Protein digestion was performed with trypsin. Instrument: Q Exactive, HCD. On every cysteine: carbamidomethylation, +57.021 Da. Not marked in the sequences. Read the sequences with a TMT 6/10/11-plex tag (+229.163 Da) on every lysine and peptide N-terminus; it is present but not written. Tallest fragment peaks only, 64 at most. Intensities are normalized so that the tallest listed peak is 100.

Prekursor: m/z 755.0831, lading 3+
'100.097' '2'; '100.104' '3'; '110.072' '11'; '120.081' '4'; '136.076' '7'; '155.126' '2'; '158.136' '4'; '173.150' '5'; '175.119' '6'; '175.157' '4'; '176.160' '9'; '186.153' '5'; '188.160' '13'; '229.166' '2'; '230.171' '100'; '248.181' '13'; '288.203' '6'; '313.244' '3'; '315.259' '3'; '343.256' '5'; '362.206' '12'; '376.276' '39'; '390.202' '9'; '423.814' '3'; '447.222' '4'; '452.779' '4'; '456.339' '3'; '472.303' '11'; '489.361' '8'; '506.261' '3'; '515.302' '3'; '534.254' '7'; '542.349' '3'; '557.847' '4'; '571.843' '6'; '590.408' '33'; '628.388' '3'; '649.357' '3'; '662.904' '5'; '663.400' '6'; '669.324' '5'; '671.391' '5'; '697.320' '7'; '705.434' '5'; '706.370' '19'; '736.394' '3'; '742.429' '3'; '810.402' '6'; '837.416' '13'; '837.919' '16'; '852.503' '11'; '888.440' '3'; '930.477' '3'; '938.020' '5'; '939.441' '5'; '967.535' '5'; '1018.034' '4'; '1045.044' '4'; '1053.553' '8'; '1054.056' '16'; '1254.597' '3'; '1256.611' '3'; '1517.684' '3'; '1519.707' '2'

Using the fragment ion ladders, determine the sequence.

The precursor at m/z 755.0831, charge 3+, has a neutral mass of 2262.227 Da.

y ladder, read from the C-terminal end, beginning with water plus a proton (19.018):
y1 376.276: +357.258 = K(+229.16)
y2 489.361: +113.085 = L/I
y3 590.408: +101.047 = T
y4 705.434: +115.026 = D
y5 852.503: +147.069 = F
y6 967.535: +115.032 = D
Delta mass, final y ion to intact peptide (MH+): 1295.70 = a gap (residues unknown)

b series, reading in from the N-terminus, initial value a proton (1.007):
b1 390.202: +389.195 = C(+57.02) with the terminal +229.16
b2 447.222: +57.020 = G
b3 534.254: +87.032 = S
b4 697.320: +163.066 = Y
b5 810.402: +113.082 = L/I
b6 939.441: +129.039 = E

Joining the ladders at b 939.441 and y 967.535: 357.27 = K(+229.16)

Answer: the peptide is CGSYLEKDFDTLK, with calculated mass 2262.217 Da. Telling L from I takes more than these masses.

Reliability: very high
Labelled peaks: whole tag = 230.171 | y1 = 376.276 | y3 = 590.408 | b8^2 = 706.370 | b10^2 13C = 837.919 | b10^2 = 837.416 | a1 = 362.206 | y5 = 852.503 | b1 = 390.202 | y2 = 489.361 | b3 = 534.254 | b4 = 697.320 | imm Y = 136.076 | y7^2 13C = 663.400 | b5 = 810.402 | y7^2 = 662.904 | y6 = 967.535 | b6 = 939.441 | y4 = 705.434 | a4 = 669.324 | imm F = 120.081 | b2 = 447.222 | a3 = 506.261